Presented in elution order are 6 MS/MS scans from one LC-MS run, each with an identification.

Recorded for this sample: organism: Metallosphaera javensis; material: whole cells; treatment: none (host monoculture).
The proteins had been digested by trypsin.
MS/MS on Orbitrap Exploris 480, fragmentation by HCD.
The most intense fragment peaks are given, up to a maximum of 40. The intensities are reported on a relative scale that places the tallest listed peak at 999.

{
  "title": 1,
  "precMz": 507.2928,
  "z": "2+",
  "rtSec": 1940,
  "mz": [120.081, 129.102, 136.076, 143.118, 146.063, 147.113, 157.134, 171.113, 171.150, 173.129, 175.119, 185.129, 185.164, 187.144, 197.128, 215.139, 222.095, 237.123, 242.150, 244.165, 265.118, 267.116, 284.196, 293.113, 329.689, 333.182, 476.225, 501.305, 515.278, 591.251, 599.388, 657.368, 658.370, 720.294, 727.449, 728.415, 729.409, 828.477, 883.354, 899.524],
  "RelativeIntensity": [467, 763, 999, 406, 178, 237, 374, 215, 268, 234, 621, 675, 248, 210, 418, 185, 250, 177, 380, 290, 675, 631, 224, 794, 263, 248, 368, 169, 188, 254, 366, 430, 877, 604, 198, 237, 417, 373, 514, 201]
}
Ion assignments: y1 147.113, y2 244.165, y5 599.388, y6 727.449, y1-H2O 129.102, y4-NH3++ 242.150, a1 146.063
Matches:
1) [Acetyl]-MLQVQKPK (very likely, 90%)

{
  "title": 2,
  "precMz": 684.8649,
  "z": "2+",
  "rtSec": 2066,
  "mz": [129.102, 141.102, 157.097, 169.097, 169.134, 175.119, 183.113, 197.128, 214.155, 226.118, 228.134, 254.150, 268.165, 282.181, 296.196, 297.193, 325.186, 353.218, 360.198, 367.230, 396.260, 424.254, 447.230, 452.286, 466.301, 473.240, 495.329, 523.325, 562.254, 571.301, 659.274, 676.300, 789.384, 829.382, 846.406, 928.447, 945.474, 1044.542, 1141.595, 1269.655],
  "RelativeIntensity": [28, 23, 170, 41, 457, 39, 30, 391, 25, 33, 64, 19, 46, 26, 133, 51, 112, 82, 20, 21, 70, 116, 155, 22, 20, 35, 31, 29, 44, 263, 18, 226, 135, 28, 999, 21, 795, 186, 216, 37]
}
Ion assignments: y1 175.119, y4 360.198, y5 447.230, y6 562.254, y7 676.300, y8 789.384, y9 846.406, y10 945.474, y10++ 473.240, y11 1044.542, y12 1141.595, y12++ 571.301, y14 1269.655, b2 157.097, b3 228.134, b4 325.186, b5 424.254, b6 523.325, y7-NH3 659.274, y9-NH3 829.382, y10-NH3 928.447, a2 129.102, a4 297.193, a5 396.260, a6 495.329, int. AP-CO 141.102, int. AP 169.097, int. PV-CO 169.134, int. PV 197.128, int. GAP 226.118, int. APV 268.165, int. PVV 296.196, int. PVVG 353.218, int. PVVGI 466.301
Matches:
1) VGAPVVGINDSGGAR (near certain, 99%)

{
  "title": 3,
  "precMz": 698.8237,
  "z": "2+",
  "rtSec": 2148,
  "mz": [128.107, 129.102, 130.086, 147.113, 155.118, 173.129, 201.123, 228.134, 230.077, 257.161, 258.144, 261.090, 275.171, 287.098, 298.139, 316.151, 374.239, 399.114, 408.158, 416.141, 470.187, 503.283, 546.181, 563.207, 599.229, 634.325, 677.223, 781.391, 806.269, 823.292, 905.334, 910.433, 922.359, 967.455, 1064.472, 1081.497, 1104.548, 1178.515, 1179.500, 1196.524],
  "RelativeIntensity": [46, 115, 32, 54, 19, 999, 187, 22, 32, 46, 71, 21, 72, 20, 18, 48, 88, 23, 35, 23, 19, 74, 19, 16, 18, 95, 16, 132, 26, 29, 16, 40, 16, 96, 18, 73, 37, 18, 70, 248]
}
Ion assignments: y1 147.113, y2 275.171, y3 374.239, y4 503.283, y5 634.325, y6 781.391, y7 910.433, y8 967.455, y9 1081.497, y10 1196.524, b2 201.123, b3 316.151, y1-H2O 129.102, y1-NH3 130.086, y2-H2O 257.161, y2-NH3 258.144, y9-NH3 1064.472, y10-H2O 1178.515, y10-NH3 1179.500, b3-H2O 298.139, b5-NH3 470.187, b6-NH3 599.229, a2 173.129, int. VQ 228.134, int. DN 230.077, int. ME 261.090, int. DNG 287.098, int. EFM 408.158, int. DNGE 416.141
Matches:
1) TVDNGEFMEVQK (near certain, 99%)

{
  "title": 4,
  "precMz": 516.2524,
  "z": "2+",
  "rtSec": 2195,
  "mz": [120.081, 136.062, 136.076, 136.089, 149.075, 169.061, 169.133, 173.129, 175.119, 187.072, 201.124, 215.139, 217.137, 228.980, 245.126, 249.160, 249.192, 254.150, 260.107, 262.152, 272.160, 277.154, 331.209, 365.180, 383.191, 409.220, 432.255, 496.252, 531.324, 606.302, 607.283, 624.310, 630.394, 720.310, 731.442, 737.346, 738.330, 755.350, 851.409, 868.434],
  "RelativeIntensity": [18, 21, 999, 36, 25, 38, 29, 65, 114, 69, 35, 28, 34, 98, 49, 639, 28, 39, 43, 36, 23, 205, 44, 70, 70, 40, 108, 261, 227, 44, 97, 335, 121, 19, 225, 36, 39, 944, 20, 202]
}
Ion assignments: y1 175.119, y2 262.152, y3 409.220, y4 496.252, y5 624.310, y6 755.350, y7 868.434, b2 277.154, y2-NH3 245.126, y5-H2O 606.302, y5-NH3 607.283, y6-H2O 737.346, y6-NH3 738.330, y7-NH3 851.409, a2 249.160, int. MQ 260.107, immonium F 120.081, immonium Y 136.076
Matches:
1) YLMQSFSR (near certain, 99%)

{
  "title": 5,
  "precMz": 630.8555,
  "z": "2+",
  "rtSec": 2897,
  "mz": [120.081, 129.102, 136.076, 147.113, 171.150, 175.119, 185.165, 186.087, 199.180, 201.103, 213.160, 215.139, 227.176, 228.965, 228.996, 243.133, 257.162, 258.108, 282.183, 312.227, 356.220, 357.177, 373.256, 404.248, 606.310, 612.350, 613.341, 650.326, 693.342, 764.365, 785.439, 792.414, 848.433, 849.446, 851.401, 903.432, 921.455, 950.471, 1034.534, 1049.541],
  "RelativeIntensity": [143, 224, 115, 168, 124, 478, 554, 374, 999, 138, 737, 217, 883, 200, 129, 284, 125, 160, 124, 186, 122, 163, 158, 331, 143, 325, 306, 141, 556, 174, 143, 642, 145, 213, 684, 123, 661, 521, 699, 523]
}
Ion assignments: y1 147.113, y4 404.248, y6 606.310, y7 693.342, y8 792.414, y9 921.455, y10 1034.534, b2 227.176, y1-H2O 129.102, a2 199.180, int. LIE 356.220
Matches:
1) ILIEVSSDGSLK (near certain, 99%)
Another precursor seems to contribute: VLVVSNGVFGDR (2+, m/z 631.35): y1 175.119, b2 213.160, b3 312.227, y6 650.326, y7 764.365, y8 851.401, y9 950.471, y10 1049.541

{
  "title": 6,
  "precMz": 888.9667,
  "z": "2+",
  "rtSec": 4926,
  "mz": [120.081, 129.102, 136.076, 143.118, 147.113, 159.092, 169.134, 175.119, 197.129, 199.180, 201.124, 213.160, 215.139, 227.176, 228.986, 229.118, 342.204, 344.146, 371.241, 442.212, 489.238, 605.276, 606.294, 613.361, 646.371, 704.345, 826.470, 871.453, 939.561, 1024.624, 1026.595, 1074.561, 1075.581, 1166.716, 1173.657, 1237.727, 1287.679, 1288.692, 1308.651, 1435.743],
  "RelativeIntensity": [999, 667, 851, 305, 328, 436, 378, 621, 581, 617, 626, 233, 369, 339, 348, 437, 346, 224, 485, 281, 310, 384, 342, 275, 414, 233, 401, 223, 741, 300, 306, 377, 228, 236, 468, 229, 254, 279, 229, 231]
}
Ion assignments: y1 175.119, y5 606.294, y12 1435.743, b2 229.118, b3 342.204, a2 201.124, immonium F 120.081, immonium W 159.092
Matches:
1) DLIFNVQELVSWASR (very likely, 90%)